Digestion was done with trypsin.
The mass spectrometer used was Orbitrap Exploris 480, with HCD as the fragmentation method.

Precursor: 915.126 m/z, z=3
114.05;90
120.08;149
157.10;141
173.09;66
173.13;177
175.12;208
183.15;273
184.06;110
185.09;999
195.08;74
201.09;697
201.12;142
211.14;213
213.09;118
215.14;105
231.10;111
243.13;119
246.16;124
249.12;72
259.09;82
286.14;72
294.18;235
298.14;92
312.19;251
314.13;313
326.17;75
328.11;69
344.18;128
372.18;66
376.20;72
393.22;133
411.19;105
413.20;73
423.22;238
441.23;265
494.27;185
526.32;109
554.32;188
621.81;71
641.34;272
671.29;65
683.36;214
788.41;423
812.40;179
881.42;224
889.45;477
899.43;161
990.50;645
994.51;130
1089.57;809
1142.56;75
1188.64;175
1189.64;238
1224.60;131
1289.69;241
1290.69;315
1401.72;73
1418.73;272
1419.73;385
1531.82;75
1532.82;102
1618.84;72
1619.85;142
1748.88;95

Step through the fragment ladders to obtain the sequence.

Precursor m/z 915.126, charge 3+, neutral mass 2742.356 Da.

Series: y; read from: C-terminus; start: water plus a proton (19.018):
y1 175.12: +156.10 = R
y2 246.16: +71.04 = A
y3 393.22: +147.06 = F
y4 494.27: +101.05 = T
y5 641.34: +147.07 = F
y6 788.41: +147.07 = F
y7 889.45: +101.04 = T
y8 990.50: +101.05 = T
y9 1089.57: +99.07 = V
y10 1188.64: +99.07 = V
y11 1289.69: +101.05 = T
y12 1418.73: +129.04 = E
y13 1531.82: +113.09 = L/I
y14 1618.84: +87.02 = S
Last y -> MH+ (whole peptide): 1124.52 = an unread stretch

We read the b series from the N-terminus, starting from a proton (1.007):
b1 114.05: +113.04 = A with the terminal +42.01
b2 185.09: +71.04 = A
b3 314.13: +129.04 = E
b4 411.19: +97.06 = P

Between the cleavages of b 411.19 and y 1618.84, by the precursor mass: 714.34 = an unread stretch

Combined: (+42.01)-AAEP[714.34]SLETVVTTFFTFAR. These steps give only the mass of each gap. L stands for leucine or isoleucine, which have the same mass.

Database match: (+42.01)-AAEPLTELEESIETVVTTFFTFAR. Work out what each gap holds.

Gap 714.34 -> LTELEE (714.344)
Peptide mass: 2742.364 Da (calculated).

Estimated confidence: 99%
Peak assignments: 175.12 (y1); 246.16 (y2); 393.22 (y3); 494.27 (y4); 641.34 (y5); 788.41 (y6); 889.45 (y7); 990.50 (y8); 1089.57 (y9); 1188.64 (y10); 1289.69 (y11); 1418.73 (y12); 1531.82 (y13); 1618.84 (y14); 114.05 (b1); 185.09 (b2); 314.13 (b3); 411.19 (b4); 376.20 (y3-NH3); 157.10 (a2); 286.14 (a3); 173.09 (internal AE-CO); 173.13 (internal SI-CO); 183.15 (internal PL-CO); 201.09 (internal AE); 201.12 (internal SI); 211.14 (internal PL); 213.09 (internal TE-H2O); 215.14 (internal LT); 231.10 (internal TE); 243.13 (internal EL); 249.12 (internal TF); 259.09 (internal EE); 294.18 (internal PLT-H2O); 298.14 (internal AEP); 312.19 (internal PLT); 326.17 (internal LTE-H2O); 344.18 (internal LTE); 372.18 (internal ELE); 441.23 (internal EPLT); 554.32 (internal PLTEL); 683.36 (internal PLTELE); 120.08 (immonium F); 1189.64 (y10 isotope); 1290.69 (y11 isotope); 1419.73 (y12 isotope); 1532.82 (y13 isotope)